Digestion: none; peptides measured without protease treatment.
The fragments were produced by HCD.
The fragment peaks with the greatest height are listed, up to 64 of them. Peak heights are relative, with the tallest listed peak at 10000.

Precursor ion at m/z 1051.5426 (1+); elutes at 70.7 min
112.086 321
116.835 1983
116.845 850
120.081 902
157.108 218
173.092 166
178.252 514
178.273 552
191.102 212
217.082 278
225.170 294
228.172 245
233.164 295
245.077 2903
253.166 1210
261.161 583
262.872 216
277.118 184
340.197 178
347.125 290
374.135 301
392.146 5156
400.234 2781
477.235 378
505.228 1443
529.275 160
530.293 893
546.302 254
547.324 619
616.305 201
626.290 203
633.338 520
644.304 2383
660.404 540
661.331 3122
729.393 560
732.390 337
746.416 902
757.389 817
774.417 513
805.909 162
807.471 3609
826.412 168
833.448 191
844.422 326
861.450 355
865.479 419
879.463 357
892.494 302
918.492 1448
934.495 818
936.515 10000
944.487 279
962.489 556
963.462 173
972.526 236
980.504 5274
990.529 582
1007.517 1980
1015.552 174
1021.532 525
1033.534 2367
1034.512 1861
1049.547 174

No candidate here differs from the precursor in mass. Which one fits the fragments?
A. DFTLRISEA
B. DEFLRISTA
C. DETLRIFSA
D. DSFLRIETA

DEFLRISTA, choice B.

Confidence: 99%
Annotated peaks: imm R-NH3 112.09; imm F 120.08; y2-H2O 173.09; y2 191.10; a2 217.08; FL-CO internal 233.16; b2 245.08; FL internal 261.16; EF internal 277.12; b3 392.15; a4 477.24; b4 505.23; y5-NH3 530.29; EFLR internal 546.30; y5 547.32; a5 633.34; b5-NH3 644.30; y6 660.40; b5 661.33; a6 746.42; b6-NH3 757.39; b6 774.42; y7 807.47; a7 833.45; b7-NH3 844.42; b7 861.45; a8 934.50; y8 936.52; b8-H2O 944.49; b8 962.49; precursor-H2O 1033.53; precursor-NH3 1034.51